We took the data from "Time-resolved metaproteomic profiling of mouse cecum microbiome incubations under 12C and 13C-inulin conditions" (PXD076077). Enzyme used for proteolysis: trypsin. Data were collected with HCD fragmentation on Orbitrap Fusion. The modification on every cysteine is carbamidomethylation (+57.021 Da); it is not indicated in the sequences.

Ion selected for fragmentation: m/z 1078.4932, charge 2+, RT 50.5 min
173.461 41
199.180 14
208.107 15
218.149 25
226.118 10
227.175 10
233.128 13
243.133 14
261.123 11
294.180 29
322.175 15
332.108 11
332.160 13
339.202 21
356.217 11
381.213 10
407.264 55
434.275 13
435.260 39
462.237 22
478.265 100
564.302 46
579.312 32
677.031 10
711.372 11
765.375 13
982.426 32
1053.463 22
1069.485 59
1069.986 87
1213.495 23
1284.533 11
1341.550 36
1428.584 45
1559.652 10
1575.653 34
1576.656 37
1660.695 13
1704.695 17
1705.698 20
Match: QPLLEFSGACAGCGETPYAK 99%
PTMs: only the fixed ones | Chemical formula: C93H142N24O31S2 | Precursor mass error: +0.2 ppm | Matched intensity: 84% | Backbone bonds with an ion: 15 of 19 | Neutral mass: 2154.972 Da
Ions assigned:
218.149 → y2 +AK
381.213 → y3 +Y
478.265 → y4 +P
579.312 → y5 +T
765.375 → y7 +GE
982.426 → y9 +GC
1053.463 → y10 +A
1213.495 → y11 +C
1284.533 → y12 +A
1341.550 → y13 +G
1428.584 → y14 +S
1575.653 → y15 +F
1704.695 → y16 +E
226.118 → b2 +QP
339.202 → b3 +L
208.107 → b2-H2O
322.175 → b3-NH3
434.275 → b4-H2O
435.260 → b4-NH3
564.302 → b5-NH3
711.372 → b6-NH3
1559.652 → b15-H2O
1660.695 → b16-H2O
1069.485 → prec-H2O++
1069.986 → prec-NH3++
199.180 → int. LL-CO
227.175 → int. LL
233.128 → int. PY-CO
243.133 → int. LE
261.123 → int. PY
332.160 → int. PYA
356.217 → int. LLE
1576.656 → y15 M+1
1705.698 → y16 M+1